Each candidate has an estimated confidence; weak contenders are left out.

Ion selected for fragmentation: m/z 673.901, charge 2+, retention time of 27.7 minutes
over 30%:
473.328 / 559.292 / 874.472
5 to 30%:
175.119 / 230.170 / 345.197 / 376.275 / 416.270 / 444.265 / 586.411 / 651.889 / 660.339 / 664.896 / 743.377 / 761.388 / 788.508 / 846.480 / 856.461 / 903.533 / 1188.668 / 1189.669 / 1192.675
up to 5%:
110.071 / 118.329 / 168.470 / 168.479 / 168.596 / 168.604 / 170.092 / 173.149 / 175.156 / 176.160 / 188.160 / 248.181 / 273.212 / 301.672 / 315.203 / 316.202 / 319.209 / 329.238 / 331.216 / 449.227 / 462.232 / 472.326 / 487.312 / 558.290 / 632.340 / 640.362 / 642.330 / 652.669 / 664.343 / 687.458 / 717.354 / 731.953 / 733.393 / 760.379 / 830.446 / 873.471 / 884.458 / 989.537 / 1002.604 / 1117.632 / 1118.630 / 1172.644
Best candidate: [+229.1629]-DVDTTIPK[+229.1629]
Conf.: almost certain
Other contenders: -
Calculated mass: 1345.7859 Da
Intensity explained: 76%
Bonds covered: 7 of 7
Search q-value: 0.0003
Protein: MCE family protein (DQK91_08325, A0A6P1ZIE9)
Residues: 108-115
Species: Oceanidesulfovibrio marinus
Observed mass: 1345.787 Da
Identified fragments: 376.275 = y1 | 473.328 = y2 | 586.411 = y3 | 687.458 = y4 | 788.508 = y5 | 903.533 = y6 | 1002.604 = y7 | 345.197 = b1 | 444.265 = b2 | 559.292 = b3 | 660.339 = b4 | 761.388 = b5 | 874.472 = b6 | 642.330 = b4-H2O | 743.377 = b5-H2O | 856.461 = b6-H2O | 416.270 = a2 | 632.340 = a4 | 733.393 = a5 | 846.480 = a6 | 664.896 = parent-H2O^2+ | 230.170 = intact tag

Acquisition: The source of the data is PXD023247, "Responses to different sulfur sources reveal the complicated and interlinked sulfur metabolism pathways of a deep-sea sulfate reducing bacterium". Species sampled: Oceanidesulfovibrio marinus. Proteolytic enzyme: trypsin. Acquisition details: instrument Q Exactive Plus, fragmentation HCD.